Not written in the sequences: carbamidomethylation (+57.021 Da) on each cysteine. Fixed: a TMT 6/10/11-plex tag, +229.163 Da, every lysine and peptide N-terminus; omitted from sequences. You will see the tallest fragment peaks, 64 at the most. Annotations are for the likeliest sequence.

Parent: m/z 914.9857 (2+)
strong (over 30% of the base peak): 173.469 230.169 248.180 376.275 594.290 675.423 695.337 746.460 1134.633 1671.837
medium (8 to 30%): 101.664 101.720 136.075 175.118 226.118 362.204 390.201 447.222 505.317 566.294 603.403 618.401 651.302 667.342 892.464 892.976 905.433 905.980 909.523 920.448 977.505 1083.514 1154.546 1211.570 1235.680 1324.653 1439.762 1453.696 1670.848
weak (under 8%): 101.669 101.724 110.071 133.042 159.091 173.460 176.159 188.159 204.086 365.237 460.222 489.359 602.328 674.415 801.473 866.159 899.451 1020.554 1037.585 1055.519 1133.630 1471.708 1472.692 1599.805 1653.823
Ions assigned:
133.042 imm(C(cam))
136.075 imm(Y)
226.118 int PQ
230.169 tag ion
362.204 a1
376.275 y1
390.201 b1
447.222 b2
460.222 int PQYA
505.317 y2
566.294 a3
594.290 b3
618.401 y3
667.342 a4
675.423 y4
695.337 b4
746.460 y5
905.980 prec-H2O 2+
909.523 y6
920.448 b6
1020.554 y7-NH3
1037.585 y7
1055.519 a7
1083.514 b7
1134.633 y8
1154.546 b8
1211.570 b9
1235.680 y9
1324.653 b10
1439.762 y11
1453.696 b11
Peptide call: CGFTPQYAGLEK 99%
PTMs: only the fixed ones; Calculated mass: 1827.9595 Da; Precursor mass error: -1.5 ppm; Bond coverage: 11 of 11; Precursor neutral mass: 1827.957 Da; Residues whose order the peaks leave open: none

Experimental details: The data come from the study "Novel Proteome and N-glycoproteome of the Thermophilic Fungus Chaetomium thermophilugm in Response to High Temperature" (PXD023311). The biological material was derived from Thermochaetoides thermophila. The sample: strain: CGMCC 3.17990; material: mycelium; medium: CCM medium; time: 3 days growth; temperature: 30, 50 and 55 °C mixed in one TMT set; fraction: 9. Digestion of the proteins employed trypsin. Fragment spectra were generated by HCD and measured on Q Exactive Plus.